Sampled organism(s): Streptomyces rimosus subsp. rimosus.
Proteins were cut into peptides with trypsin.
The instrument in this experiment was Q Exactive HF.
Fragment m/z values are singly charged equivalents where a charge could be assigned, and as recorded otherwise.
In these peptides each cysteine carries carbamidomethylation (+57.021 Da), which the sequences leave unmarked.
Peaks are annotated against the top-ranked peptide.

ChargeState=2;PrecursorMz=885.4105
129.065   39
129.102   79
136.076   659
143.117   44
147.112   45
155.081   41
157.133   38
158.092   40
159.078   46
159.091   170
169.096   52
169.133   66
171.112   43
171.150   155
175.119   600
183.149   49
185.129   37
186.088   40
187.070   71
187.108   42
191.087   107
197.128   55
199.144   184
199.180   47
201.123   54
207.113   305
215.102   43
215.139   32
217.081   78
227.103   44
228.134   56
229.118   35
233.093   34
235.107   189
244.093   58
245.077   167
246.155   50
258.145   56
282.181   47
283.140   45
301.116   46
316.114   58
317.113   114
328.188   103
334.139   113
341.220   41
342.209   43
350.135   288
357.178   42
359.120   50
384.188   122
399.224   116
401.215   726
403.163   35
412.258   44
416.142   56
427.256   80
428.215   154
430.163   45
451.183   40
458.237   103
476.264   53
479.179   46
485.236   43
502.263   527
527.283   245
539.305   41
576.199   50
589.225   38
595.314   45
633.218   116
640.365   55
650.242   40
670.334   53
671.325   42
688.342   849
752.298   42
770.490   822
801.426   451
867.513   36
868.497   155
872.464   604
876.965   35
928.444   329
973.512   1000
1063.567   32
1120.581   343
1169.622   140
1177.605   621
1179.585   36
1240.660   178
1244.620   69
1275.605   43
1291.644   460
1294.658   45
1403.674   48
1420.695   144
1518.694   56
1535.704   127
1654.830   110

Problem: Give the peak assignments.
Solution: imm Y = 136.076, int AI-CO = 157.133, y1-NH3 = 158.092, int AD-CO = 159.078, imm W = 159.091, y1 = 175.119, int AI = 185.129, int AD = 187.070, a2 = 207.113, int DE-CO = 217.081, int PE = 227.103, b2 = 235.107, int EN = 244.093, int DE = 245.077, int ENG = 301.116, int ADE = 316.114, b3 = 350.135, int DEN = 359.120, y3-NH3 = 384.188, y3 = 401.215, int DENG = 416.142, a4 = 451.183, b4 = 479.179, y4-NH3 = 485.236, y4 = 502.263, b5-NH3 = 576.199, b6-NH3 = 633.218, b6 = 650.242, y5-H2O = 670.334, y5 = 688.342, y6 = 801.426, y7 = 872.464, y8 = 973.512, y9 = 1120.581, y10 = 1177.605, y11 = 1291.644, y12-NH3 = 1403.674, y12 = 1420.695, y13-NH3 = 1518.694, y13 = 1535.704

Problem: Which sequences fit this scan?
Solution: YADENGFTAIWTPER - 0.99

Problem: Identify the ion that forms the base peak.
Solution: m/z 973.512, ion y8, the last 8 residues (TAIWTPER), charge 1+.

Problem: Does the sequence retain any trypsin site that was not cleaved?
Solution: No missed sites.

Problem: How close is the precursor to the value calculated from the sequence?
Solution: The expected m/z is 885.4101, making the error +0.4 ppm.